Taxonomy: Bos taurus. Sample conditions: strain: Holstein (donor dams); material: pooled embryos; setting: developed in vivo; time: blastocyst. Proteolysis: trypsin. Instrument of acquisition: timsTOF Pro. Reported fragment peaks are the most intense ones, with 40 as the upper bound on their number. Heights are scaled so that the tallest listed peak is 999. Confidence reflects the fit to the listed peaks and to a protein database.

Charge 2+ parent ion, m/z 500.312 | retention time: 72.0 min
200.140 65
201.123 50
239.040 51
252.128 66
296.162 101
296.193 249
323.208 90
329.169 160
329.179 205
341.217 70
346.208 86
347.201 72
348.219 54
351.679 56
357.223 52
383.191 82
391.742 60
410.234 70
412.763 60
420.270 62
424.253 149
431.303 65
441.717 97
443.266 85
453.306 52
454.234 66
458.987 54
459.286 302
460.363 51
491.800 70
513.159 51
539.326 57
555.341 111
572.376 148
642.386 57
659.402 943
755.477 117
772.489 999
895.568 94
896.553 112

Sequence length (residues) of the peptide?
Number of residues: 9.

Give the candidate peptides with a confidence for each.
NLLSLLQAK - 99%

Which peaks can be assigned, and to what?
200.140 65 a2
201.123 50 y2-NH3
239.040 51 ?
252.128 66 ?
296.162 101 ?
296.193 249 ?
323.208 90 b3-H2O
329.169 160 ?
329.179 205 y3-NH3
341.217 70 b3
346.208 86 y3
347.201 72 ?
348.219 54 ?
351.679 56 ?
357.223 52 ?
383.191 82 ?
391.742 60 ?
410.234 70 b4-H2O
412.763 60 ?
420.270 62 ?
424.253 149 ?
431.303 65 ?
441.717 97 ?
443.266 85 ?
453.306 52 ?
454.234 66 ?
458.987 54 ?
459.286 302 y4
460.363 51 ?
491.800 70 precursor-NH3^2
513.159 51 ?
539.326 57 ?
555.341 111 y5-NH3
572.376 148 y5
642.386 57 y6-NH3
659.402 943 y6
755.477 117 y7-NH3
772.489 999 y7
895.568 94 ?
896.553 112 ?

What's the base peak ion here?
It is y7 at m/z 772.489: the last 7 residues (LSLLQAK), charge 1+.

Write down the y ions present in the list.
y3, y4, y5, y6 and y7.

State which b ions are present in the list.
b3.